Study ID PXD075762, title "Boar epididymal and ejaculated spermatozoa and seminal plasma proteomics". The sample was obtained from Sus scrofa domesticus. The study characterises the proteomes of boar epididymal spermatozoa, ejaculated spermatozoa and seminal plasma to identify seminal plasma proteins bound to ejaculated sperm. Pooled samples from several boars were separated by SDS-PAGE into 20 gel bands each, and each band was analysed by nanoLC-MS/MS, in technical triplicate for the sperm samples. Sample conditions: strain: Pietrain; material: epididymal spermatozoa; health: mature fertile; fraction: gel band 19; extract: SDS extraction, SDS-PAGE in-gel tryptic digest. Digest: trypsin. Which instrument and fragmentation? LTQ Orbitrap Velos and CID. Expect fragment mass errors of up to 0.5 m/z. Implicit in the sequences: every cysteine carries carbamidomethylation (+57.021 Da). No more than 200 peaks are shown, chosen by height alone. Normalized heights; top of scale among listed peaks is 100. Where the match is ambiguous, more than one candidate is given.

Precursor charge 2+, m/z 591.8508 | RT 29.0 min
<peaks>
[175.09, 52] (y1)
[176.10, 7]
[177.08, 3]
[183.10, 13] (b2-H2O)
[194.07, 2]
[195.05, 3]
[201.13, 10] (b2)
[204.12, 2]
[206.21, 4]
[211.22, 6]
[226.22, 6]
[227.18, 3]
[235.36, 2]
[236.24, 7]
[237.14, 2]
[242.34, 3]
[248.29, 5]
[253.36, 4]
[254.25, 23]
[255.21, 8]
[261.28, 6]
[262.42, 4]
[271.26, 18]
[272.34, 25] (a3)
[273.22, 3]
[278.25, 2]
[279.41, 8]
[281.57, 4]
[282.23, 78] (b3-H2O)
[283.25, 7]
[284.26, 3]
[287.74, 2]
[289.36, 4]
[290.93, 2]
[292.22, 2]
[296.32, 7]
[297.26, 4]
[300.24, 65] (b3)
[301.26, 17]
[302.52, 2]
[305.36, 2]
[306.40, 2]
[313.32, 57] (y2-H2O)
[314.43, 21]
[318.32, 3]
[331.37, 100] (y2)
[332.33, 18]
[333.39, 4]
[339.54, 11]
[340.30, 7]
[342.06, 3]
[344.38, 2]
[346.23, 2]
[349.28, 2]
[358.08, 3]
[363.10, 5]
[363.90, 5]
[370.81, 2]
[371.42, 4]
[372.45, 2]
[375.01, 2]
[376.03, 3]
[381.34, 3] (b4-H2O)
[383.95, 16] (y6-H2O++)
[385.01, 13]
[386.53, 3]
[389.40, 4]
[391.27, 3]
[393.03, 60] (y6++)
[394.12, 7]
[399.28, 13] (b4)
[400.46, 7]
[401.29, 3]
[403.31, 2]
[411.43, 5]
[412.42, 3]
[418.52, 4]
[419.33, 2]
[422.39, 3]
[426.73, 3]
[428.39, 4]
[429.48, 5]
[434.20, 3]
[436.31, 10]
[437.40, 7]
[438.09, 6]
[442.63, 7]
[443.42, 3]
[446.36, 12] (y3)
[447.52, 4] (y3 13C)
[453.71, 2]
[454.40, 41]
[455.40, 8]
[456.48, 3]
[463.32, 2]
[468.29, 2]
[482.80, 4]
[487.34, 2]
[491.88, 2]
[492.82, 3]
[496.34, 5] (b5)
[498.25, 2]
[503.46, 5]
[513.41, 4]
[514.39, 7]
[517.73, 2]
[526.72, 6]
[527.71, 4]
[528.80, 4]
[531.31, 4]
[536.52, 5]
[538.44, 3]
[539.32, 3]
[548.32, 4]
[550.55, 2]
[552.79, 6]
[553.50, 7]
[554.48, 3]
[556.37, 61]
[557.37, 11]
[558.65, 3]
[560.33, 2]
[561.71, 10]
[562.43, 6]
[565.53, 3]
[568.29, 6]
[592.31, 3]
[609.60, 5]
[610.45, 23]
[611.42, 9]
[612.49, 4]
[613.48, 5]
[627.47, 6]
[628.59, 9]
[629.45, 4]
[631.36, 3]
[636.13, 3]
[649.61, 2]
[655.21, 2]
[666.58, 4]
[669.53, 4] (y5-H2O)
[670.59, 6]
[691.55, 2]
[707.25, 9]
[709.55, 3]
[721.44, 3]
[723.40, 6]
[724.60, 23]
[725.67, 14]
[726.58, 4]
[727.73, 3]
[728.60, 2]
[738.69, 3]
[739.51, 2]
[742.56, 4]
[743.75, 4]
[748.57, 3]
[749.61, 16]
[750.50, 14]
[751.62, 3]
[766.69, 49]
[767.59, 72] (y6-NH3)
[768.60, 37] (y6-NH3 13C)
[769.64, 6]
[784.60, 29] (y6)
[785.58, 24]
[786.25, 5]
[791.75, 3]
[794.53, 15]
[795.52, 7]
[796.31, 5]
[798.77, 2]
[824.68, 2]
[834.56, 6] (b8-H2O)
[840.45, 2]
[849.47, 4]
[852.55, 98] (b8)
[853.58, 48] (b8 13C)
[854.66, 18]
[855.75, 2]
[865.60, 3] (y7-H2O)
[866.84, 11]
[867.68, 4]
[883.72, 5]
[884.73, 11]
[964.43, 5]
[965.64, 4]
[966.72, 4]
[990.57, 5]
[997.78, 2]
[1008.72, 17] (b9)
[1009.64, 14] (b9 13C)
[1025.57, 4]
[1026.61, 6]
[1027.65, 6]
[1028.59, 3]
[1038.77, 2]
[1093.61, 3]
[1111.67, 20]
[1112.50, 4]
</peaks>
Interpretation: [Acetyl]-ASVVPLKDRR
Confidence in the match: 99%
Other candidates: none found
PTMs: acetylation on the N-terminus
Calculated mass: 1181.6881 Da
Error: -0.9 ppm
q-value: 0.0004
Observed mass: 1181.687 Da
Order not shown by the fragments: A1-S2, L6-K7